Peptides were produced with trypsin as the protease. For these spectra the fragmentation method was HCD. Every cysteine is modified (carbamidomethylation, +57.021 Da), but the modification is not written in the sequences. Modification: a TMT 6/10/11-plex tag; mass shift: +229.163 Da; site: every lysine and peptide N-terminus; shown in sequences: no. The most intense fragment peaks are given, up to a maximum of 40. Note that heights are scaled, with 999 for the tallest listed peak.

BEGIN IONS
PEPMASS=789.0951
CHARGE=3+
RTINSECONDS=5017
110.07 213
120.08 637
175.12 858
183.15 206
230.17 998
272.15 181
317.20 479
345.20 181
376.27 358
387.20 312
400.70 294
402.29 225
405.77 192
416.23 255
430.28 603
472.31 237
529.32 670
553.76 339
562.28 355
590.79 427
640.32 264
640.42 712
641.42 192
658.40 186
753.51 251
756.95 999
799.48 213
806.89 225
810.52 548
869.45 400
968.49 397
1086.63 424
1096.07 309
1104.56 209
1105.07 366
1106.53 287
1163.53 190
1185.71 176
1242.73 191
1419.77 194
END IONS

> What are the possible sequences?
SLPLIGFEVGPPEAGERPDR (confidence 99%)

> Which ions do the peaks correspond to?
175.12 [y_1] | 387.20 [y_3] | 272.15 [y_4(2+)] | 400.70 [y_7(2+)] | 562.28 [y_10(2+)] | 590.79 [y_11(2+)] | 640.32 [y_12(2+)] | 806.89 [y_15(2+)] | 968.49 [y_18(2+)] | 317.20 [b_1] | 430.28 [b_2] | 640.42 [b_4] | 753.51 [b_5] | 810.52 [b_6] | 1086.63 [b_8] | 1185.71 [b_9] | 1242.73 [b_10] | 1106.53 [y_10-NH3] | 553.76 [y_10-NH3(2+)] | 1163.53 [y_11-NH3] | 402.29 [a_2] | 120.08 [Imm-F] | 230.17 [cleaved tag]